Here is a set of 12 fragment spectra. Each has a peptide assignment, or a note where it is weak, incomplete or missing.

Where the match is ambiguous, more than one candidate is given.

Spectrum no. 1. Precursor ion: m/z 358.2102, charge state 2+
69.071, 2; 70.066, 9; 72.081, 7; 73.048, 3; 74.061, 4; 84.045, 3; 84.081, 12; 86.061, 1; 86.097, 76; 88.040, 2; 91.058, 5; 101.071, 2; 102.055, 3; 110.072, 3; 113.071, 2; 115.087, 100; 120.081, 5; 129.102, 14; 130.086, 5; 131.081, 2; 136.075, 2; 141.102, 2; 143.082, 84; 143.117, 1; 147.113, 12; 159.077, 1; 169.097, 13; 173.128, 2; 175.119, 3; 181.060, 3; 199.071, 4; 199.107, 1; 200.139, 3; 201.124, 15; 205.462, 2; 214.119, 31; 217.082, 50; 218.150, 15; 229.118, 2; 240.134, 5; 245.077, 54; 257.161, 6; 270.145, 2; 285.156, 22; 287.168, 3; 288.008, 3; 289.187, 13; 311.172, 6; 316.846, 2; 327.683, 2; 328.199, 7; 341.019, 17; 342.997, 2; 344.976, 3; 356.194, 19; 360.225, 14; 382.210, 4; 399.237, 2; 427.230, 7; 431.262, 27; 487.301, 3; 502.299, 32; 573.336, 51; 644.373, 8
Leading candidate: AAAAAAAAK
Est. probability: 99%
Not ruled out: none
Modifications: none
Precursor mass error: +4.8 ppm
Explained intensity: 61%
Specificity: one end was not made by the enzyme
Fragment annotation:
mz,ion
147.113,y(1)
218.150,y(2)
289.187,y(3)
360.225,y(4)
431.262,y(5)
502.299,y(6)
573.336,y(7)
644.373,y(8)
143.082,b(2)
214.119,b(3)
285.156,b(4)
356.194,b(5)
427.230,b(6)
129.102,y(1)-H2O
130.086,y(1)-NH3
200.139,y(2)-H2O
201.124,y(2)-NH3
115.087,a(2)
257.161,a(4)
328.199,a(5)
399.237,a(6)
84.081,imm(K-NH3)

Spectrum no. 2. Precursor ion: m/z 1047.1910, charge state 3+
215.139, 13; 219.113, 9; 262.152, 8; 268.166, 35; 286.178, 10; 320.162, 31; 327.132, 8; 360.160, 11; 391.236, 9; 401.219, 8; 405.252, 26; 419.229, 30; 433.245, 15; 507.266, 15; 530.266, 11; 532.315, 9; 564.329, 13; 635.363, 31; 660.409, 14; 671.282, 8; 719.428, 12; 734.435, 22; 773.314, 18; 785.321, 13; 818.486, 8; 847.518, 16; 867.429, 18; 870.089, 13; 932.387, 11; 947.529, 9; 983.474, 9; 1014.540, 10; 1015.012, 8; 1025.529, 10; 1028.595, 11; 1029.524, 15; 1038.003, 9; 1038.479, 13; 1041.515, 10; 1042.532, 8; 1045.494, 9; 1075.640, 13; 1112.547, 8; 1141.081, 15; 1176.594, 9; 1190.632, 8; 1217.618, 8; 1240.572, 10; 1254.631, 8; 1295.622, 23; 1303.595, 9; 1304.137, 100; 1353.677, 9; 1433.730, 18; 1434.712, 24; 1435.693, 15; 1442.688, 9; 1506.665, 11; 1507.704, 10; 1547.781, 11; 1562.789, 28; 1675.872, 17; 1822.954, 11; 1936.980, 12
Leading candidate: ITAFVPNDGC[Propionamide]LNFIEENDEVLVAGFGRK at M+1
Est. probability: 99%
Not ruled out: none
Modifications: propionamide on C10
Explained intensity: 57%
Species: Homo sapiens
Fragment annotation:
mz,ion
564.329,y(5)
635.363,y(6)
734.435,y(7)
847.518,y(8)
1075.640,y(10)
1433.730,y(13)
1562.789,y(14)
1675.872,y(15)
1822.954,y(16)
1936.980,y(17)
1025.529,y(18)++
1112.547,y(19)++
1141.081,y(20)++
1304.137,y(23)++
1353.677,y(24)++
215.139,b(2)
286.178,b(3)
433.245,b(4)
532.315,b(5)
1295.622,y(23)-NH3++
268.166,b(3)-H2O
405.252,a(4)
219.113,internal-AF
320.162,internal-TAF
327.132,internal-PND
419.229,internal-TAFV
671.282,internal-PNDGC[Propionamide]L

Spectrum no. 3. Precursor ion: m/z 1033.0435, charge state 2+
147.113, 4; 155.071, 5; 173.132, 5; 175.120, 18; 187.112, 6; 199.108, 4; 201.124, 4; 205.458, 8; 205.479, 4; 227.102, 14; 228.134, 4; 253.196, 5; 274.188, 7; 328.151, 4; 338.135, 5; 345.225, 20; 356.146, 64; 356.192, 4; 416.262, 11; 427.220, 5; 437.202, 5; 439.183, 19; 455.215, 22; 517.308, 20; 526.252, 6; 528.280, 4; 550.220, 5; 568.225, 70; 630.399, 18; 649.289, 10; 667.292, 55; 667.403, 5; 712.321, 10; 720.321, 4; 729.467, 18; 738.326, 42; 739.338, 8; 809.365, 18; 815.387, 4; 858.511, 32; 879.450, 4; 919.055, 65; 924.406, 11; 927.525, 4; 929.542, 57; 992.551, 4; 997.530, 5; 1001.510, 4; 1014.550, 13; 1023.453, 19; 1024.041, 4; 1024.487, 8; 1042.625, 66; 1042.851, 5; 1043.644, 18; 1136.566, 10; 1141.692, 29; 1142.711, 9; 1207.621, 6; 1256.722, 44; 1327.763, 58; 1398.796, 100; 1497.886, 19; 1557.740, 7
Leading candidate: ETPEE[Dehydrated]VAADVLAEVITAAVR
Est. probability: 45%
Not ruled out: ETPE[Dehydrated]EVAADVLAEVITAAVR [25%]; ET[Dehydrated]PEEVAADVLAEVITAAVR [10%]; E[Dehydrated]TPEEVAADVLAEVITAAVR [5%]
Species: Homo sapiens
Fragment annotation under the best match:
mz,ion
175.120,y(1)
274.188,y(2)
345.225,y(3)
416.262,y(4)
517.308,y(5)
630.399,y(6)
729.467,y(7)
858.511,y(8)
929.542,y(9)
1042.625,y(10)
1141.692,y(11)
1256.722,y(12)
1327.763,y(13)
1398.796,y(14)
1497.886,y(15)
328.151,b(3)
568.225,b(5)
667.292,b(6)
738.326,b(7)
809.365,b(8)
924.406,b(9)
1023.453,b(10)
1136.566,b(11)
439.183,b(4)-H2O
550.220,b(5)-H2O
649.289,b(6)-H2O
720.321,b(7)-H2O
1024.041,p-H2O++
199.108,internal-TP
227.102,internal-PE
338.135,internal-PEE[Dehydrated]
437.202,internal-PEE[Dehydrated]V

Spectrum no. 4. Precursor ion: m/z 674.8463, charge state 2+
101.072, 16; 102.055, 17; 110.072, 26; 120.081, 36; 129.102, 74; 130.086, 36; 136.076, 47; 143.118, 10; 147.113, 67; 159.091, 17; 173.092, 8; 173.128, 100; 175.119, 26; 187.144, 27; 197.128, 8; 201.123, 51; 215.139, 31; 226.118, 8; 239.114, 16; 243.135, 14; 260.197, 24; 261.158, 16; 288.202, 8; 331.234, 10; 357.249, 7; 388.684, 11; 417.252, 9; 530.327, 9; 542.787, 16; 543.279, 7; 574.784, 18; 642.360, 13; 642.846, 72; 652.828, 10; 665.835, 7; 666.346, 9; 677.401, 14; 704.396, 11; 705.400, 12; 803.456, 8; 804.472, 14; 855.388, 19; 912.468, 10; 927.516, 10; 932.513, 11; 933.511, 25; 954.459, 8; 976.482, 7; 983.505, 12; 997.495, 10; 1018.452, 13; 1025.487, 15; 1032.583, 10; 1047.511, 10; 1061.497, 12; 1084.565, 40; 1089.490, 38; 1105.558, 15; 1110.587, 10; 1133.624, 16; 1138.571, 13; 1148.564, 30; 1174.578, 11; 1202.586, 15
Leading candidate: TVTAM[Oxidation]DVVYALK + a sodium ion in place of a proton (+21.982 Da) (site open)
Est. probability: 90%
Not ruled out: none
Species: Homo sapiens
Fragment annotation:
mz,ion
147.113,y(1)
260.197,y(2)
331.234,y(3)
976.482,y(8)
1047.511,y(9)
1148.564,y(10)
574.784,y(10)++
201.123,b(2)
855.388,b(8)
1018.452,b(9)
1089.490,b(10)
129.102,y(1)-H2O
130.086,y(1)-NH3
1084.565,y(10)-CH4SO
542.787,y(10)-CH4SO++
954.459,b(9)-CH4SO
1025.487,b(10)-CH4SO
1138.571,b(11)-CH4SO
173.128,a(2)
1061.497,a(10)
642.846,p-CH4SO++
665.835,p-H2O++
136.076,imm(Y)

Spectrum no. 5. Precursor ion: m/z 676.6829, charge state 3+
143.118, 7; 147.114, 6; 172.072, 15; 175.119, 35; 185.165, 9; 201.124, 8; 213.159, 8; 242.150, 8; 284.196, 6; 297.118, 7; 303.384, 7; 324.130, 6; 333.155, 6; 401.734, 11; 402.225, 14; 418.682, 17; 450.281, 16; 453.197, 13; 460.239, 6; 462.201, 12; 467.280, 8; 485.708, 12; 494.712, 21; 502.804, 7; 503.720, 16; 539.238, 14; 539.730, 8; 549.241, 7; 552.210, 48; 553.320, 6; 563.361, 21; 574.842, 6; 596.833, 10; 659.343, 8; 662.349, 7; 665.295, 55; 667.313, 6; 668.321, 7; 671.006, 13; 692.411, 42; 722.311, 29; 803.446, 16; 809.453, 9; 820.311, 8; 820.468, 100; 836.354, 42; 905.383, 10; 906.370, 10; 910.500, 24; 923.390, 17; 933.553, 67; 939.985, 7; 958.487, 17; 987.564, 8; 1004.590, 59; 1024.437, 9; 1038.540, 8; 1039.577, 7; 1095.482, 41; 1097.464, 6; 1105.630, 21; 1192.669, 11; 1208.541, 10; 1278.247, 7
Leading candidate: M[Oxidation]SST[Dehydrated]FIGNSTAIQELFKR
Est. probability: 35%
Not ruled out: M[Oxidation]S[Dehydrated]STFIGNSTAIQELFKR [25%]; M[Oxidation]SS[Dehydrated]TFIGNSTAIQELFKR [25%]
Species: Homo sapiens
Fragment annotation under the best match:
mz,ion
175.119,y(1)
450.281,y(3)
563.361,y(4)
692.411,y(5)
820.468,y(6)
933.553,y(7)
467.280,y(7)++
1004.590,y(8)
502.804,y(8)++
1105.630,y(9)
553.320,y(9)++
1192.669,y(10)
596.833,y(10)++
552.210,b(5)
665.295,b(6)
722.311,b(7)
836.354,b(8)
923.390,b(9)
1024.437,b(10)
1095.482,b(11)
1208.541,b(12)
803.446,y(6)-NH3
401.734,y(6)-H2O++
402.225,y(6)-NH3++
987.564,y(8)-NH3
905.383,b(9)-H2O
906.370,b(9)-NH3
671.006,p-NH3+++
172.072,internal-GN
242.150,internal-IQ

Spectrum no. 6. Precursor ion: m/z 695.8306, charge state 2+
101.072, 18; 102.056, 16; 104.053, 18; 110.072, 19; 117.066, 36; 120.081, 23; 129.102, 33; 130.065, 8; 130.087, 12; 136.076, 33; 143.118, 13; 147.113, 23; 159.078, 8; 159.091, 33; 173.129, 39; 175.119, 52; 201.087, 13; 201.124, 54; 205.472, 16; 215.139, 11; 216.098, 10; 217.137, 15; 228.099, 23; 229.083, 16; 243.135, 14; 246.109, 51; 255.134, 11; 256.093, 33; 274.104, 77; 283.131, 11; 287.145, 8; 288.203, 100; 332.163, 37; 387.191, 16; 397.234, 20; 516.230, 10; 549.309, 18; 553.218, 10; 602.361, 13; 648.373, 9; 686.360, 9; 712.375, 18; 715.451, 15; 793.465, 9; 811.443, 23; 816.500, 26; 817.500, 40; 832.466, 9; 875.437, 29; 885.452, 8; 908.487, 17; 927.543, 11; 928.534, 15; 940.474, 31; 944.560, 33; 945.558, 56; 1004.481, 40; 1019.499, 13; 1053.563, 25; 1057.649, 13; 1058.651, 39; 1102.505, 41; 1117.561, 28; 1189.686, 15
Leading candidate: [Carbamidomethyl]-SEIEYYAM[Oxidation]LAK
Est. probability: 70%
Not ruled out: none
Fragment annotation:
mz,ion
147.113,y(1)
549.309,y(5)
712.375,y(6)
875.437,y(7)
1004.481,y(8)
1117.561,y(9)
274.104,b(2)
387.191,b(3)
516.230,b(4)
129.102,y(1)-H2O
130.087,y(1)-NH3
201.124,y(2)-NH3
648.373,y(6)-CH4SO
811.443,y(7)-CH4SO
1053.563,y(9)-CH4SO
256.093,b(2)-H2O
117.066,a(1)
246.109,a(2)
332.163,internal-AM[Oxidation]L
102.056,imm(E)
104.053,imm(M)
136.076,imm(Y)

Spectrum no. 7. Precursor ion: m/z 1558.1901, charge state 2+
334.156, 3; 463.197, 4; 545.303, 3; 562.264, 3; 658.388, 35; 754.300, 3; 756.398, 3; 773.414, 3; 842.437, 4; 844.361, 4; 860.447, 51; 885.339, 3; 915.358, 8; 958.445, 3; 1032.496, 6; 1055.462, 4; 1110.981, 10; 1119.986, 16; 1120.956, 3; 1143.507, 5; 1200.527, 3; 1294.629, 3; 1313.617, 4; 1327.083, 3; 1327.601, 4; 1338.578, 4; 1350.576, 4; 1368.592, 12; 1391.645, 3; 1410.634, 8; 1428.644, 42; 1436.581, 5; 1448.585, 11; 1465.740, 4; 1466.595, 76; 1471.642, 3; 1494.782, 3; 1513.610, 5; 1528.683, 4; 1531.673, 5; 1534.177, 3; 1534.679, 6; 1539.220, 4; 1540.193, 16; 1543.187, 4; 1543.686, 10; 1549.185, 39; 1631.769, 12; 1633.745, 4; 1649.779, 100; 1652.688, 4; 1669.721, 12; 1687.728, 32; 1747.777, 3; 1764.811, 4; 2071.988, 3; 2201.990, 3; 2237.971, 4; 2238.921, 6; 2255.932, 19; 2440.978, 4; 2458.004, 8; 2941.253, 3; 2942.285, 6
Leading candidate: no peptide assigned

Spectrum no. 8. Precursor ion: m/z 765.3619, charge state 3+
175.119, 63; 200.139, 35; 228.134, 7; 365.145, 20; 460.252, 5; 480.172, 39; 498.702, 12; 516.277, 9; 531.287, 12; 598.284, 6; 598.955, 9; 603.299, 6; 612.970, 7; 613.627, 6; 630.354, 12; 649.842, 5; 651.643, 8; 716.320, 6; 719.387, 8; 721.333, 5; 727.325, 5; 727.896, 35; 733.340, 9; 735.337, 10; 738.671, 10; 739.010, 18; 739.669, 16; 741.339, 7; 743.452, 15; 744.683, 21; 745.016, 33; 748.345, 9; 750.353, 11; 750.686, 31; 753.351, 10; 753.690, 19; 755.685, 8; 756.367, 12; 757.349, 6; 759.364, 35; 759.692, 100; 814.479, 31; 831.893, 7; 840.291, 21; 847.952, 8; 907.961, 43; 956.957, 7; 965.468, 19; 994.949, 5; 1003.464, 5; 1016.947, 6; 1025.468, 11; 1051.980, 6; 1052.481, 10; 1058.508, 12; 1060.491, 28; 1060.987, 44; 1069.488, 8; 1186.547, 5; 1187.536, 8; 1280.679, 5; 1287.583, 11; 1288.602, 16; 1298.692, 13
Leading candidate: NIDDGTSDRPYSHALVAGIDR with a sodium ion in place of a proton (+21.982 Da) (unlocalised)
Est. probability: 90%
Not ruled out: none
Species: Homo sapiens
Fragment annotation:
mz,ion
175.119,y(1)
460.252,y(4)
531.287,y(5)
630.354,y(6)
743.452,y(7)
814.479,y(8)
1298.692,y(12)
649.842,y(12)++
727.896,y(13)++
907.961,y(17)++
965.468,y(18)++
228.134,b(2)
365.145,b(3)
480.172,b(4)
840.291,b(8)
498.702,b(9)++
1060.491,b(20)++
1280.679,y(12)-H2O
719.387,y(13)-NH3++
956.957,y(18)-NH3++
1025.468,y(19)-NH3++
1051.980,b(20)-NH3++
200.139,a(2)
759.364,p-H2O+++
759.692,p-NH3+++
1052.481,b(20)-NH3++ isotope
1060.987,b(20)++ isotope

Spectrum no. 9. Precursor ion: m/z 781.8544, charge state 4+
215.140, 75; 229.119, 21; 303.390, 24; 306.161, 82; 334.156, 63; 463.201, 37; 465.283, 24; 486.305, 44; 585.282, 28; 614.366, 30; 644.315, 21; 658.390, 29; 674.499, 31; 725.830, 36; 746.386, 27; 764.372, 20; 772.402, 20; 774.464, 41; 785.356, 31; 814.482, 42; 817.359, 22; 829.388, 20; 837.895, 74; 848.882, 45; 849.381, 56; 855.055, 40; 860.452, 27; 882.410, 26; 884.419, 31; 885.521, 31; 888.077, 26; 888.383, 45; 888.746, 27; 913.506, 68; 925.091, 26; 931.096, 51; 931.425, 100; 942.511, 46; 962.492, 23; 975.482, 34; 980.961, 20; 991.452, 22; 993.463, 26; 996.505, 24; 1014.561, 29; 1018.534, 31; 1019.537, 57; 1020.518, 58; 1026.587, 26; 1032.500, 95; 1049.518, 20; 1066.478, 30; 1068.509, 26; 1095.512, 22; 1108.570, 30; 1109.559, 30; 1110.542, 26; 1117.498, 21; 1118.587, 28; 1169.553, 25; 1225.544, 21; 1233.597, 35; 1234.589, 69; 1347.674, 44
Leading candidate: FWEVISDEHGIDPTGSYHGDSDLQLER and a sodium ion in place of a proton (+21.982 Da), position not fixed by the fragments
Est. probability: 40%
Not ruled out: none
Fragment annotation:
mz,ion
658.390,y(5)
860.452,y(7)
975.482,y(8)
1032.500,y(9)
1169.553,y(10)
585.282,y(10)++
837.895,y(15)++
1225.544,y(22)++
817.359,y(22)+++
855.055,y(23)+++
888.077,y(24)+++
931.096,y(25)+++
334.156,b(2)
463.201,b(3)
725.830,b(12)++
829.388,y(15)-NH3++
1066.478,b(19)-H2O++
306.161,a(2)
931.425,y(25)+++ isotope

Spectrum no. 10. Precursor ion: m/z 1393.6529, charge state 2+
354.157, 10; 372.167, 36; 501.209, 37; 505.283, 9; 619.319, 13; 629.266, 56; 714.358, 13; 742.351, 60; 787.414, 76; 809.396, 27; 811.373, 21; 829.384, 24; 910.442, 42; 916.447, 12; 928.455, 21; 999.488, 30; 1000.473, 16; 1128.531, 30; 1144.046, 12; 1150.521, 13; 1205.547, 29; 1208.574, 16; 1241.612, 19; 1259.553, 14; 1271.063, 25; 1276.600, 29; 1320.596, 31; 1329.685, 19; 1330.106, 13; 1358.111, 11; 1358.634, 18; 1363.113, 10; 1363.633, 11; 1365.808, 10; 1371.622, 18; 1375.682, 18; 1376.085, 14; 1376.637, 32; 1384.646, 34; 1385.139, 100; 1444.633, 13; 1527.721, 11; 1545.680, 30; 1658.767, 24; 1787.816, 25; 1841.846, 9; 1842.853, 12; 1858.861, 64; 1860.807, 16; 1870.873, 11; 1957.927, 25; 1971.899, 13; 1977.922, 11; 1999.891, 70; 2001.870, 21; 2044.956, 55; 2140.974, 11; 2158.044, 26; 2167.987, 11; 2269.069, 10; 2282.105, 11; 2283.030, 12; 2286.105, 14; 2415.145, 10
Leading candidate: unknown

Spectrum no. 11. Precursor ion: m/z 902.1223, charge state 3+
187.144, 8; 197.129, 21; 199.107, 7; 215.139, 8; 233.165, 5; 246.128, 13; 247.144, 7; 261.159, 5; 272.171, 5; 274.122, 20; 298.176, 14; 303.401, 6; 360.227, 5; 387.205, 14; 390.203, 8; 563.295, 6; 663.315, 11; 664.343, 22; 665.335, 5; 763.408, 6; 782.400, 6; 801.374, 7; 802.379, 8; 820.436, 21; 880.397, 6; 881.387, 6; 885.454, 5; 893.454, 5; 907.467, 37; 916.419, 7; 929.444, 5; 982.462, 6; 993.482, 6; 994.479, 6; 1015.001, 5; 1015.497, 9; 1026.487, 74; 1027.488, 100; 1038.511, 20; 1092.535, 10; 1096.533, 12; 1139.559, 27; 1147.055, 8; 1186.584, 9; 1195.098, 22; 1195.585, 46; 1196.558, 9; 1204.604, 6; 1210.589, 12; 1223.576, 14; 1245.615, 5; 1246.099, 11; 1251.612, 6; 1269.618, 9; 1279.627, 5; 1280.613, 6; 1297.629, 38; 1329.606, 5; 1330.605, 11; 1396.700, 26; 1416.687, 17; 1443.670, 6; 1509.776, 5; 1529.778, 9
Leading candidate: LTTPTYGD[Dehydrated]LNHLVSATMSGVTTC[Propionamide]LR
Est. probability: 50%
Not ruled out: LTTPT[Dehydrated]YGDLNHLVSATMSGVTTC[Propionamide]LR [30%]
Fragment annotation under the best match:
mz,ion
563.295,y(4)
664.343,y(5)
763.408,y(6)
820.436,y(7)
907.467,y(8)
1038.511,y(9)
1139.559,y(10)
1210.589,y(11)
1297.629,y(12)
1396.700,y(13)
1509.776,y(14)
1195.098,y(22)++
1245.615,y(23)++
215.139,b(2)
1195.585,b(11)
1279.627,y(12)-H2O
1280.613,y(12)-NH3
1186.584,y(22)-NH3++
197.129,b(2)-H2O
298.176,b(3)-H2O
187.144,a(2)
199.107,internal-TP

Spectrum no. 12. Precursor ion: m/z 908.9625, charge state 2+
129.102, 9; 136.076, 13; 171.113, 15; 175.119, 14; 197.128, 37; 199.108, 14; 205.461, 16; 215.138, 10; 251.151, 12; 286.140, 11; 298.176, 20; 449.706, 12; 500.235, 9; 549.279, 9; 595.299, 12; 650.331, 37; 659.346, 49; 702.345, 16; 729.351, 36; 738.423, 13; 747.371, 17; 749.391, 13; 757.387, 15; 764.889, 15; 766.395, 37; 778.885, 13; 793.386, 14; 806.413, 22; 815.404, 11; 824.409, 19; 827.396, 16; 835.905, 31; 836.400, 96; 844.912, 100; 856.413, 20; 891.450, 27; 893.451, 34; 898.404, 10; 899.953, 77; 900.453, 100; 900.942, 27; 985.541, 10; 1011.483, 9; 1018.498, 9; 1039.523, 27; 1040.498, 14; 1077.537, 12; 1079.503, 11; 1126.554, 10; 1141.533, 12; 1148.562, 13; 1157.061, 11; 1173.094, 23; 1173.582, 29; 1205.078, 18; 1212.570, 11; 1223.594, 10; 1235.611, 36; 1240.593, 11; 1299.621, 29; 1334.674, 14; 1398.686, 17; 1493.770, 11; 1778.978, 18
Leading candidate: not identified

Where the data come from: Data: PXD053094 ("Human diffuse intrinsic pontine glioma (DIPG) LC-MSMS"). The biological material was derived from Homo sapiens. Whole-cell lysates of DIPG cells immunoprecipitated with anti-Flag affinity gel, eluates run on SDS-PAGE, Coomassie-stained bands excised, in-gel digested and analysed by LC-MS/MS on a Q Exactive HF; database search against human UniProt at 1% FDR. Experimental condition: material: anti-Flag immunoprecipitate from whole-cell lysate; extract: Flag affinity pull-down, SDS-PAGE gel bands. The proteins were cleaved with trypsin. The instrument in this experiment was Q Exactive HF; ions were fragmented by HCD.